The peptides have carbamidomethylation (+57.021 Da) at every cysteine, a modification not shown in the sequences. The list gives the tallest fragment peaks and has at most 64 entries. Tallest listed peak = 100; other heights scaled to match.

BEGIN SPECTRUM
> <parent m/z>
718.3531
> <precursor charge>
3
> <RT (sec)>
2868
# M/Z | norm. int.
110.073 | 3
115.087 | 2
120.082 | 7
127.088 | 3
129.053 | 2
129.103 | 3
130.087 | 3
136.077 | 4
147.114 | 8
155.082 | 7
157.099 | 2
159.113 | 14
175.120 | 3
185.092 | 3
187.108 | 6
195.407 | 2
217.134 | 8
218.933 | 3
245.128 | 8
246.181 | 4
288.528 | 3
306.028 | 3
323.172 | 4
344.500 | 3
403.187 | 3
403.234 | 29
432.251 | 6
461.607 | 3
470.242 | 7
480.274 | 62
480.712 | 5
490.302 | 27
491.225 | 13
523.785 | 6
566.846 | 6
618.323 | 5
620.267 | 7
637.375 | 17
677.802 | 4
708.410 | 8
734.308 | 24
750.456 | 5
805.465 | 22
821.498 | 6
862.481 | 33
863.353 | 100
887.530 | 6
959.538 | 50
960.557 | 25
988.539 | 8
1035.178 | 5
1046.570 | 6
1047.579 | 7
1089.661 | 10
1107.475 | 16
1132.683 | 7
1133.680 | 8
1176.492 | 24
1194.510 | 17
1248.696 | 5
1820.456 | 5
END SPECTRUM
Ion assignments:
- y_1, 147.114
- y_2, 246.181
- y_4, 490.302
- y_5, 637.375
- y_6, 708.410
- y_7, 805.465
- y_7²⁺, 403.234
- y_8, 862.481
- y_9, 959.538
- y_9²⁺, 480.274
- y_10, 1046.570
- y_10²⁺, 523.785
- b_4, 491.225
- b_5, 620.267
- b_6, 734.308
- b_7, 863.353
- b_8²⁺, 480.712
- b_9, 1107.475
- b_10, 1194.510
- y_1-H2O, 129.103
- y_1-NH3, 130.087
- b_10-H2O, 1176.492
- int(PG-CO), 127.088
- int(PG), 155.082
- int(SP-CO), 157.099
- int(SP), 185.092
- int(PF-CO), 217.134
- int(PF), 245.128
- int(PGPA), 323.172
- int(PGPAF), 470.242
- immonium H, 110.073
- immonium F, 120.082
- y_10 M+1, 1047.579
Match: [-17.0265]-QLEHENEPFSPGPAFPFVK
Match probability: 0.99
Monoisotopic mass: 2152.0266 Da | Precursor error: +5.1 ppm | Matched intensity: 77% | Species: Homo sapiens | Order not shown by the fragments: Q1-H4, P16-F17

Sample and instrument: Species sampled: Homo sapiens. Note that fragmentation was by HCD.